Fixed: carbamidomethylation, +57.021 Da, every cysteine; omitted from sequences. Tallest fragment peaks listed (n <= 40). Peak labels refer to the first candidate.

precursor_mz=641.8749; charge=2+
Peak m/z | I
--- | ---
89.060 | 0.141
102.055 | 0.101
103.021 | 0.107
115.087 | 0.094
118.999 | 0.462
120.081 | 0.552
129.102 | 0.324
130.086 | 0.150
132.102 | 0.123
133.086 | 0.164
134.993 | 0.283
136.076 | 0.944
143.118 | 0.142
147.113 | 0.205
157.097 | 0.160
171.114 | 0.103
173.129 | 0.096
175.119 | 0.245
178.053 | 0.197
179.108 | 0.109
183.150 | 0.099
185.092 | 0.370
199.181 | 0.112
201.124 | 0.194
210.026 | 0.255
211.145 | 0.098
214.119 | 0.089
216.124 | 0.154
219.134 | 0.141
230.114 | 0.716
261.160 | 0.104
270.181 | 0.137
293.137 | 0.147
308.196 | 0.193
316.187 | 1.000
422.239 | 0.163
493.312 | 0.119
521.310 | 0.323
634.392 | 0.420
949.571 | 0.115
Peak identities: 316.19 y3, 136.08 imm Y, 634.39 PPINVL internal, 521.31 PPINV internal, 201.12 y2-H2O, 308.20 PPI internal, 422.24 PPIN internal, 143.12 a2, 219.13 y2, 132.10 y1, 949.57 y9, 171.11 b2
Potential peptides:
- GIYPPINVLPSL [65%]
Precursor neutral mass: 1281.735 Da

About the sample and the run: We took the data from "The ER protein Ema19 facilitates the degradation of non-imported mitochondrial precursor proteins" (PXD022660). Species in the dataset: Chlamydomonas reinhardtii and Saccharomyces cerevisiae. The sample: material: cell lysate; medium: full medium with 2% glucose; extract: GFP-Trap co-immunoprecipitation, on-bead tryptic digest. Proteins were cut into peptides with trypsin. The instrument was Q Exactive HF. Note that fragments of known charge are reported as if singly charged.